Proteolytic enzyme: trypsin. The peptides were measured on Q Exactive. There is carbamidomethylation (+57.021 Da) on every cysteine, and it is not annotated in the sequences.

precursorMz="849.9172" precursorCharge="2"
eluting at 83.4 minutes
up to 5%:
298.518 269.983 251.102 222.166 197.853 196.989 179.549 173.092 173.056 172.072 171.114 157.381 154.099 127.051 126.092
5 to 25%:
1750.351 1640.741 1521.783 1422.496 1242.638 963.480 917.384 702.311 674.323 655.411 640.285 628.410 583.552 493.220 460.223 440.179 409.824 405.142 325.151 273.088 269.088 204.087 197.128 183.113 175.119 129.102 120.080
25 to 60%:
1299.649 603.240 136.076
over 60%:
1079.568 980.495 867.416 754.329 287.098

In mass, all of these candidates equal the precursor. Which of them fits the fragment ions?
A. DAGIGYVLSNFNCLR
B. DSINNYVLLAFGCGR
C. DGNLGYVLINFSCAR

C. Match counts for b and y ions: 1 for A, 1 for B and 11 for C.

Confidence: confident, 99%
Fragment assignments:
175.12  y(1)
493.22  y(4)
640.29  y(5)
754.33  y(6)
867.42  y(7)
980.50  y(8)
1079.57  y(9)
1242.64  y(10)
1299.65  y(11)
173.06  b(2)
287.10  b(3)
963.48  y(8)-NH3
269.09  b(3)-H2O
440.18  b(5)-NH3
603.24  b(6)-NH3
702.31  b(7)-NH3
171.11  int(LG)
172.07  int(GN)
120.08  imm. F
136.08  imm. Y